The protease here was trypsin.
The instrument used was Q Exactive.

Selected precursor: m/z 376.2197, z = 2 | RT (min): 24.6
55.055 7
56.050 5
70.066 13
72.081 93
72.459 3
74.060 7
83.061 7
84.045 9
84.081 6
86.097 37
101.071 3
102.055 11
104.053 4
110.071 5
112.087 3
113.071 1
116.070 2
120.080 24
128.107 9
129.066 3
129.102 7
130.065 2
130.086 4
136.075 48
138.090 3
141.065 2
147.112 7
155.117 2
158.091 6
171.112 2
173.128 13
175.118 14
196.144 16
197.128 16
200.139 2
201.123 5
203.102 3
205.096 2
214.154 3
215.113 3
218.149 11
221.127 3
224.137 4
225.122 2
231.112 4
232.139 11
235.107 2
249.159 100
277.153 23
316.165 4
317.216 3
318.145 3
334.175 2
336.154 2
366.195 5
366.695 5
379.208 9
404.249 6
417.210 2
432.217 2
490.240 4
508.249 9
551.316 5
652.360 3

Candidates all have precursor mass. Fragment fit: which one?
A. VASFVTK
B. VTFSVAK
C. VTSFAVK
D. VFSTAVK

Answer: B
Matches among the b and y ions: 3 for A, 7 for B, 5 for C and 4 for D.

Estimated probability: 99%
Assigned peaks:
72.081	Imm-V
120.080	Imm-F
173.128	a_2
218.149	y_2
74.060	Imm-T
147.112	y_1
129.102	y_1-H2O
404.249	y_4
84.081	Imm-K-NH3
551.316	y_5
201.123	b_2
316.165	internal-FSV-H2O
130.086	y_1-NH3
317.216	y_3
318.145	internal-TFS-H2O
652.360	y_6
200.139	y_2-H2O
336.154	internal-TFS
334.175	internal-FSV
417.210	b_4-H2O